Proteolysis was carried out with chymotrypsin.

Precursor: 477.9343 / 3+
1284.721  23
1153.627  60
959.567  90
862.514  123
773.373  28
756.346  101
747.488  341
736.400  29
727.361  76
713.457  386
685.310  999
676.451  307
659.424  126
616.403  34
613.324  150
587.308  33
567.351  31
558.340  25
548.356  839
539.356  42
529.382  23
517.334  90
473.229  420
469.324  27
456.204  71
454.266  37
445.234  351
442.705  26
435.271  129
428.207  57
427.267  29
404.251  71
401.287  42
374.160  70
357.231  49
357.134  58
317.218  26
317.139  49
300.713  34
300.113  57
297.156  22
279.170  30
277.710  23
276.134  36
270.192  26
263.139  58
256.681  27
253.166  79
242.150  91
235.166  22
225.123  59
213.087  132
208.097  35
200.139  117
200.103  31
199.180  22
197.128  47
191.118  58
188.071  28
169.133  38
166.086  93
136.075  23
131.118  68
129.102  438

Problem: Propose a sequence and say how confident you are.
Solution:
- C(+57.02)RGVPDAKIRIF - 99%

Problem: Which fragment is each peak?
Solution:
  166.09 y1
  169.13 int VP-CO
  197.13 int VP
  200.14 int AK
  213.09 int PD
  270.19 int IR
  279.17 y2
  300.11 b2-NH3
  317.14 b2
  357.13 b3-NH3
  374.16 b3
  435.27 y3
  445.23 a4
  456.20 b4-NH3
  469.32 int AKIR
  473.23 b4
  548.36 y4
  659.42 y5-NH3
  676.45 y5
  685.31 b6
  747.49 y6
  756.35 b7
  862.51 y7
  959.57 y8
  1153.63 b10